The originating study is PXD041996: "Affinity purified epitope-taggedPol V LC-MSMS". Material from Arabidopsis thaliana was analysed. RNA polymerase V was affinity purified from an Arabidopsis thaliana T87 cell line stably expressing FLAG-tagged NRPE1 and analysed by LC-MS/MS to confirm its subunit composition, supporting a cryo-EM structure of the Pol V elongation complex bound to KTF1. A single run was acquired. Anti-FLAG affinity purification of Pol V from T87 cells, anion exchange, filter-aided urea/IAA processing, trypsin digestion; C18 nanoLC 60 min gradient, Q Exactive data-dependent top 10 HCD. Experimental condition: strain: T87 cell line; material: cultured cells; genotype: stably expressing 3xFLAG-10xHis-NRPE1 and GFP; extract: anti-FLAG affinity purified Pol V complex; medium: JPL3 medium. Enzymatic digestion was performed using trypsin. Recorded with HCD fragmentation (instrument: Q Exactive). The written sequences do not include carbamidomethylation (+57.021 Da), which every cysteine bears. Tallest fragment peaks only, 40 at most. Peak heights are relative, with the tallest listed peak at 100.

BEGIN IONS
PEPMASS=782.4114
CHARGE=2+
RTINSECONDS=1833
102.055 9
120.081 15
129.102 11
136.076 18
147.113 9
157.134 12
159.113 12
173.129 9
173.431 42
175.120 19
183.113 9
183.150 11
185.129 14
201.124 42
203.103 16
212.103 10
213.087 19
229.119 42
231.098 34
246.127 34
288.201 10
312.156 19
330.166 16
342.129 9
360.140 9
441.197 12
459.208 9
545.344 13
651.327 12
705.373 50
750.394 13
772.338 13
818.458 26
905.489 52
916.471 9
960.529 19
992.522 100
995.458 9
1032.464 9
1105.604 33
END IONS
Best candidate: VETELSSICSGILR
Confidence: very strong, 99%
Error: +6.9 ppm | Backbone bonds with an ion: 10 of 13 | Source protein: 14-3-3-like protein G-BOX factor 14 kappa (GRF8, P48348) | Protein positions: 95-108 | Protein's organism: Arabidopsis thaliana | Neutral mass: 1562.808 Da | Order not shown by the fragments: V1-E2, S10-I12
Ion assignments:
imm(E) 102.055
y1 175.120
a2 201.124
ET-CO internal 203.103
ET-H2O internal 213.087
b2 229.119
ET internal 231.098
y2 288.201
b3-H2O 312.156
b3 330.166
ETE-H2O internal 342.129
ETE internal 360.140
b4-H2O 441.197
b4 459.208
y5 545.344
y6 705.373
y7 818.458
y8 905.489
y9 992.522
y10 1105.604